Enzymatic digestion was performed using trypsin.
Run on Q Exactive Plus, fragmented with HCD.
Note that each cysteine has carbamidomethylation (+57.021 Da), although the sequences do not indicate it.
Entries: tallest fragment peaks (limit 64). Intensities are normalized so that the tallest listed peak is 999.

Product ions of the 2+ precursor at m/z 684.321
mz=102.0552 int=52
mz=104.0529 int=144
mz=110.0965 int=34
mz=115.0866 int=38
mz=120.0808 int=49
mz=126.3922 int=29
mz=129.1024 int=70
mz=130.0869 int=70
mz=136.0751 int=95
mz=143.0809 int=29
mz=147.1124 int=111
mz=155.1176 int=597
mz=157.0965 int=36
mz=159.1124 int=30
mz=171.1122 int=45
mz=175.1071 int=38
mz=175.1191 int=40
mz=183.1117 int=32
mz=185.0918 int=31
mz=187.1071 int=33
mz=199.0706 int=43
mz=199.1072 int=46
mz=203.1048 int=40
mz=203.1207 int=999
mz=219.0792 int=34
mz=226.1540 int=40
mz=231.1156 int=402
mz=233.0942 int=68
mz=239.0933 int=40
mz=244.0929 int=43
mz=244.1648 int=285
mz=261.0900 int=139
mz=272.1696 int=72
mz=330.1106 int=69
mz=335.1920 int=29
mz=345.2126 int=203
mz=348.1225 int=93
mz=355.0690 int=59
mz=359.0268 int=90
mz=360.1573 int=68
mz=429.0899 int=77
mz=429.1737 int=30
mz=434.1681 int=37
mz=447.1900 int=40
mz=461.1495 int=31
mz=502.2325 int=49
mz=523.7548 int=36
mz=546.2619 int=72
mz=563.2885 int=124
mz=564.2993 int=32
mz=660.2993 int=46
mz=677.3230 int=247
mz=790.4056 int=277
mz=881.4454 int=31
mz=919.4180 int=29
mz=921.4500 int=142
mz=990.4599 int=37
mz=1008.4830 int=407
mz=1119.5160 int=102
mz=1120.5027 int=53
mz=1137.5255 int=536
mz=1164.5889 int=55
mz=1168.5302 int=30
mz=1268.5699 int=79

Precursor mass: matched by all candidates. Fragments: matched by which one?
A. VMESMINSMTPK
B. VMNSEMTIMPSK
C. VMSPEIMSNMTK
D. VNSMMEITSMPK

Answer: A
Matched b and y ions stand at 13 for A, 4 for B, 5 for C and 4 for D.

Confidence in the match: very strong
Fragment assignments: 147.11 y1; 244.16 y2; 345.21 y3; 563.29 y5; 677.32 y6; 790.41 y7; 921.45 y8; 1008.48 y9; 1137.53 y10; 1268.57 y11; 231.12 b2; 360.16 b3; 447.19 b4; 129.10 y1-H2O; 130.09 y1-NH3; 226.15 y2-H2O; 546.26 y5-NH3; 660.30 y6-NH3; 1119.52 y10-H2O; 1120.50 y10-NH3; 203.12 a2; 171.11 int TP-CO; 199.11 int TP; 219.08 int SM; 233.09 int MT; 261.09 int ME; 330.11 int MES-H2O; 348.12 int MES; 434.17 int NSMT; 102.06 Imm-E; 104.05 Imm-M